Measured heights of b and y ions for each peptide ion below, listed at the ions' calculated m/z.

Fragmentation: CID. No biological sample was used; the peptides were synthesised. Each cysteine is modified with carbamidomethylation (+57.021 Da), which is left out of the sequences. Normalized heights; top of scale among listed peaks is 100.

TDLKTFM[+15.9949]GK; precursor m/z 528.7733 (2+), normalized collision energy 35
204.134  2 y2
217.082  5 b2
330.166  3 b3
351.170  2 y3
364.194  4 y6(2+)
420.736  100 y7(2+)
458.261  2 b4
478.250  5 y8(2+)
498.238  10 y4
559.309  3 b5
599.286  43 y5
727.381  17 y6
840.465  8 y7
853.412  2 b7
910.434  1 b8

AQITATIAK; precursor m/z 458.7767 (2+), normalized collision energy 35
200.103  47 b2
218.150  1 y2
313.187  18 b3
414.235  6 b4
423.258  4 y8(2+)
432.282  4 y4
485.272  1 b5
503.319  7 y5
604.366  54 y6
699.404  2 b7
717.451  100 y7

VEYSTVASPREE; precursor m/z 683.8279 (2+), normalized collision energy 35
229.118  7 b2
277.103  3 y2
392.182  9 b3
433.204  4 y3
444.725  1 y8(2+)
479.214  6 b4
488.241  31 y9(2+)
530.257  76 y4
545.780  3 b10(2+)
569.772  18 y10(2+)
580.261  13 b5
610.301  19 b11(2+)
617.289  100 y5
634.294  9 y11(2+)
688.326  10 y6
750.367  24 b7
787.394  32 y7
837.399  15 b8
888.442  12 y8
975.474  13 y9
1090.553  4 b10
1138.537  21 y10
1219.595  3 b11